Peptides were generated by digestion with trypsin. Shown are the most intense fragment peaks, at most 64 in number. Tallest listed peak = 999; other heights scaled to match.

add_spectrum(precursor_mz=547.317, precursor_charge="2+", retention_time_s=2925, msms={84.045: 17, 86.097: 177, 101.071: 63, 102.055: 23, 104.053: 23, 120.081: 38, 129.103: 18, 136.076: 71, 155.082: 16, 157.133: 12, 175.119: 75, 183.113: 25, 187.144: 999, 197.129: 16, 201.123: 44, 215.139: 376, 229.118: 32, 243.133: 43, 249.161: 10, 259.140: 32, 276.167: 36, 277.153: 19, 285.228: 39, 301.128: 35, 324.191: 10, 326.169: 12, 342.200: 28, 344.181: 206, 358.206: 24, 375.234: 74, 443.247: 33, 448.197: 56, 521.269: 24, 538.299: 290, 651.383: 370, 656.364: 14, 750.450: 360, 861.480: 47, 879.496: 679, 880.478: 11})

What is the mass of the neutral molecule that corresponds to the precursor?
1092.619 Da, where the mass equals 2 times (m/z − 1.00728).

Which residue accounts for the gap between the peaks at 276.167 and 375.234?
Gap of 99.067 observed, consistent with residue mass 99.068 for valine (V).

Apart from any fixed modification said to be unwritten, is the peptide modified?
No, none to report.

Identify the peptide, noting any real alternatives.
TLEVIYVTR (confidence 99%)

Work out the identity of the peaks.
84.045 = imm(E-H2O), 86.097 = imm(L/I), 102.055 = imm(E), 136.076 = imm(Y), 175.119 = y1+, 183.113 = internal-VT-H2O, 187.144 = a2+, 197.129 = b2-H2O+, 201.123 = internal-VT, 215.139 = b2+, 229.118 = internal-EV, 243.133 = internal-LE, 249.161 = internal-IY-CO, 259.140 = y2-NH3+, 276.167 = y2+, 277.153 = internal-IY, 324.191 = internal-LEV-H2O, 326.169 = b3-H2O+, 342.200 = internal-LEV, 344.181 = b3+, 358.206 = y3-NH3+, 375.234 = y3+, 443.247 = b4+, 521.269 = y4-NH3+, 538.299 = y4+, 651.383 = y5+, 750.450 = y6+, 861.480 = y7-H2O+, 879.496 = y7+